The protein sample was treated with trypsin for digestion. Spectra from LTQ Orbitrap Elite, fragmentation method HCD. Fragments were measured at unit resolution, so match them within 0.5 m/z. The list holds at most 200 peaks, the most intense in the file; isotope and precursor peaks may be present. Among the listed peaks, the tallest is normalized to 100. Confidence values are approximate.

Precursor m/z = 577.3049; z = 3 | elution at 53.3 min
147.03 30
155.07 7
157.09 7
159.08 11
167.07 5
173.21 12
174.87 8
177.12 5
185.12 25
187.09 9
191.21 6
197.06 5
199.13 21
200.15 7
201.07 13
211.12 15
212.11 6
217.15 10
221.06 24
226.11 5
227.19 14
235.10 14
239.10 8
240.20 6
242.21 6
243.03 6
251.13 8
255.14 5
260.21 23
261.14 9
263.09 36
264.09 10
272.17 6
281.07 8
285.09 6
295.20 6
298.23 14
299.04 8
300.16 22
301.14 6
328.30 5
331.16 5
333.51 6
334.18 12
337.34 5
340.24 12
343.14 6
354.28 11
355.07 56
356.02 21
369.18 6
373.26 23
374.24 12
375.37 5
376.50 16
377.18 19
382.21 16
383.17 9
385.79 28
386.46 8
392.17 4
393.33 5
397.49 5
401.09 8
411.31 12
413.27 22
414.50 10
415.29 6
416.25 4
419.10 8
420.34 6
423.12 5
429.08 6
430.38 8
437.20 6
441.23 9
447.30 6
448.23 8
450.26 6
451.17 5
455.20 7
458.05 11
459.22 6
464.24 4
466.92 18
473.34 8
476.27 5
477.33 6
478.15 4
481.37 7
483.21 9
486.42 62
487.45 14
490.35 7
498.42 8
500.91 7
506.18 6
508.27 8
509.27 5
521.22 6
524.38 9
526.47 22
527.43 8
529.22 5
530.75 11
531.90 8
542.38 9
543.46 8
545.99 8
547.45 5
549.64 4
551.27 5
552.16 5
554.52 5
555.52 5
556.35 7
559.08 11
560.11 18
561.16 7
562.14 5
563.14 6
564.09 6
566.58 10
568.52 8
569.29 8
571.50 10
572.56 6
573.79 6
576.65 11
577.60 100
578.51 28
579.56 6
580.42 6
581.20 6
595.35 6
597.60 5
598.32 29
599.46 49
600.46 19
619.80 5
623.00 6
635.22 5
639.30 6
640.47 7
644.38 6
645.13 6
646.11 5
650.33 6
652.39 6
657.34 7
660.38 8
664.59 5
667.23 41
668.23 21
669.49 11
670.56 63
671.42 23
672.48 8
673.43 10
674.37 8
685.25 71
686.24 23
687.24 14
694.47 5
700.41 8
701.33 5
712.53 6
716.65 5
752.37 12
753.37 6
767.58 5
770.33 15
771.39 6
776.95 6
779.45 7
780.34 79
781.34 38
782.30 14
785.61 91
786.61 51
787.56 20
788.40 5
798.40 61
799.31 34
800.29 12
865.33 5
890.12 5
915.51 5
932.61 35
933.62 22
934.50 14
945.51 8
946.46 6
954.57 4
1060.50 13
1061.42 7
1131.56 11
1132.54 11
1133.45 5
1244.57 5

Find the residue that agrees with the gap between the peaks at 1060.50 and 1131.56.
Taking the difference yields 71.06, in agreement with alanine (A), residue mass 71.04.

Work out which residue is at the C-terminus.
The residue is lysine (K).

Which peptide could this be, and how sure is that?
{"DEHTDSLFDAILLLK": "very strong"}

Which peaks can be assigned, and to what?
147.03 -> y1+, 217.15 -> a2+, 260.21 -> y2+, 373.26 -> y3+, 382.21 -> b3+, 393.33 -> y7++, 466.92 -> y8++, 473.34 -> b8++, 483.21 -> b4+, 486.42 -> y4+, 487.45 -> y4+ M+1, 530.75 -> b9++, 571.50 -> parent-H2O+++, 598.32 -> b5+, 599.46 -> y5+, 600.46 -> y5+ M+1, 667.23 -> b6-H2O+, 668.23 -> b6-H2O+ M+1, 670.56 -> y6+, 671.42 -> y6+ M+1, 685.25 -> b6+, 686.24 -> b6+ M+1, 780.34 -> b7-H2O+, 781.34 -> b7-H2O+ M+1, 785.61 -> y7+, 786.61 -> y7+ M+1, 798.40 -> b7+, 799.31 -> b7+ M+1, 932.61 -> y8+, 933.62 -> y8+ M+1, 945.51 -> b8+, 946.46 -> b8+ M+1, 1060.50 -> b9+, 1061.42 -> b9+ M+1, 1131.56 -> b10+, 1244.57 -> b11+

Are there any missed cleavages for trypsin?
No, none.

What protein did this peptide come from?
TrpR like protein, YerC/YecD (Ccel_1455, B8I1Y3, Ruminiclostridium cellulolyticum), residues 7 to 21.

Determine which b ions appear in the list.
b3, b4, b5, b6, b7, b8, b9, b10 and b11.